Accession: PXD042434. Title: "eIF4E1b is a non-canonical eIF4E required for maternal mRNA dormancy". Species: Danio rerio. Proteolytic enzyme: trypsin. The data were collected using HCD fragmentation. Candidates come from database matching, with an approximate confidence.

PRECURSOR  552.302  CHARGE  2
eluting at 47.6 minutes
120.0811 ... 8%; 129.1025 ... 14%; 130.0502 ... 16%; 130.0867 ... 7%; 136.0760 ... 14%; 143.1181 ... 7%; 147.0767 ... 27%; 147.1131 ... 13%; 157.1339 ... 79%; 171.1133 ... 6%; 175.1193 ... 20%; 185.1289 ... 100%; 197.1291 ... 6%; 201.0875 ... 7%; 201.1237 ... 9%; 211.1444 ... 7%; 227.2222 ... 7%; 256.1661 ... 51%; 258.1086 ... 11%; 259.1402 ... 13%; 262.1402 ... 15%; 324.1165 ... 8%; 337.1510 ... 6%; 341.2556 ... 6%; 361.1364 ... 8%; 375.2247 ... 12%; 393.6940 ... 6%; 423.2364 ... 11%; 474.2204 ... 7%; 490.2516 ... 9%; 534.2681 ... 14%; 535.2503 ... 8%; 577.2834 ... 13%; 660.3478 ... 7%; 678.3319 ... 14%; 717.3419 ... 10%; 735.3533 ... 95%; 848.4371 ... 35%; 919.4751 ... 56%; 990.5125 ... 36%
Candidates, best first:
- IAAIGTSDLDK 99%
Cleavages seen: 10 of 10 | Neutral mass: 1102.589 Da
Fragment ions: b2 (185.1289), y7 (735.3533), a2 (157.1339), y9 (919.4751), b3 (256.1661), y10 (990.5125), y8 (848.4371), y2 (262.1402), y6 (678.3319), y1-H2O (129.1025), y1 (147.1131), y5 (577.2834), y3 (375.2247), y7-H2O (717.3419), y4 (490.2516), GTSD internal (361.1364), IG-CO internal (143.1181), y1-NH3 (130.0867), IG internal (171.1133)